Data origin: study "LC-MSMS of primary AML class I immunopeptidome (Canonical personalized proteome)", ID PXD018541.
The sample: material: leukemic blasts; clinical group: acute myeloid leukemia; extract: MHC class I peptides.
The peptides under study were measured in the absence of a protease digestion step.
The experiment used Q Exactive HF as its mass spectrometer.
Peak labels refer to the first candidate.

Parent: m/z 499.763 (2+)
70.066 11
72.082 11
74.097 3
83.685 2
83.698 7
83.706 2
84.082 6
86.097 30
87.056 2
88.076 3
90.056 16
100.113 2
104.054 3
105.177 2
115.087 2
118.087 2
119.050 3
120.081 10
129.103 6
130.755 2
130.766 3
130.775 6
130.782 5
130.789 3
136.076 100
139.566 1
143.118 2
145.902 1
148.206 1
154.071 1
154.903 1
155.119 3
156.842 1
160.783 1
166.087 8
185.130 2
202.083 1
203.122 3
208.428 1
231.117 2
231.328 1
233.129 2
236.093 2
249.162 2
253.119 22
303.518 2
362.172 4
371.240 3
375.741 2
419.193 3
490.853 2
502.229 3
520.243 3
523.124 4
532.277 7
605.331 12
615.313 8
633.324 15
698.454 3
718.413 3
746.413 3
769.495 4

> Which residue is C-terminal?
Alanine, symbol A.

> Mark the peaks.
P immonium = 70.07, L/I immonium = 86.10, y1 = 90.06, Y immonium = 136.08, y2 = 253.12, b3 = 362.17, internal PYTG = 419.19, b5-H2O = 502.23, b5 = 520.24, internal PYTGI = 532.28, a6 = 605.33, b6-H2O = 615.31, b6 = 633.32, a7 = 718.41, b7 = 746.41

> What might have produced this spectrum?
TPYTGILYA (high, 95%)

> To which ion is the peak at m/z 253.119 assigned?
m/z 253.119 = y2; the last 2 residues (YA), charge 1+.